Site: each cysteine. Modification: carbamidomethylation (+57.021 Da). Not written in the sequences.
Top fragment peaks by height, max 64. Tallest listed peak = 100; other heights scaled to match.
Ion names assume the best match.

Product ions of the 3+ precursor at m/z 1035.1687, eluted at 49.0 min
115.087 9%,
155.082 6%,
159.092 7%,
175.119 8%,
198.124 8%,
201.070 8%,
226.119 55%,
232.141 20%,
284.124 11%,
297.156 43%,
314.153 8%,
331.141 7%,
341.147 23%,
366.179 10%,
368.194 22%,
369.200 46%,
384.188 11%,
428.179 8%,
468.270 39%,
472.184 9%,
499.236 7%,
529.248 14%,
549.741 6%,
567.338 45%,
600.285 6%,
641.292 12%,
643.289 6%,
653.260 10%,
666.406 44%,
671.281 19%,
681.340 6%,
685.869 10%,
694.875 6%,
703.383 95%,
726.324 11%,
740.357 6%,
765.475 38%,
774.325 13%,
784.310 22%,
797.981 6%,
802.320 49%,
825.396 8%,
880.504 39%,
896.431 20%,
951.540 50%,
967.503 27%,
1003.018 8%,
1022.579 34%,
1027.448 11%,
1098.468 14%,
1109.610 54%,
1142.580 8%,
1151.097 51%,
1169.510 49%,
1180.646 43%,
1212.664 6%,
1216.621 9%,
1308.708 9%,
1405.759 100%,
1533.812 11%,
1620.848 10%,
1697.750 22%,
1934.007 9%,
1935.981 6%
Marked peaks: 175.12 y1; 232.14 y2; 369.20 y3; 468.27 y4; 567.34 y5; 666.41 y6; 765.48 y7; 880.50 y8; 951.54 y9; 1022.58 y10; 1109.61 y11; 1180.65 y12; 1308.71 y13; 1405.76 y14; 703.38 y14(2+); 1533.81 y16; 1620.85 y17; 284.12 b3; 428.18 b5; 1697.75 b17; 694.88 y14-NH3(2+); 198.12 internal PQ-CO; 226.12 internal PQ; 297.16 internal PQA; 331.14 internal SGW; 368.19 internal PQAA; 384.19 internal PQAS; 159.09 W immonium
Proposed peptide: PADSGWMPQAAPCLSGAPQASAADVVVVHGR isolated at M+1 (0.90)
Mods: only the fixed ones
Formula: C133H208N40O42S2
Calculated mass: 3101.4811 Da
Intensity explained: 64%
Backbone bonds with an ion: 18 of 30
Protein: 3-ketoacyl-CoA thiolase, peroxisomal (ACAA1, P09110)
Protein positions: 14-44
Taxon: Homo sapiens
Precursor neutral mass: 3102.484 Da (M+1 peak)
Order not shown by the fragments: P1-D3, S4-G5, W6-L14, G16-A17

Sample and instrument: Sample: Homo sapiens. Fragmentation | HCD.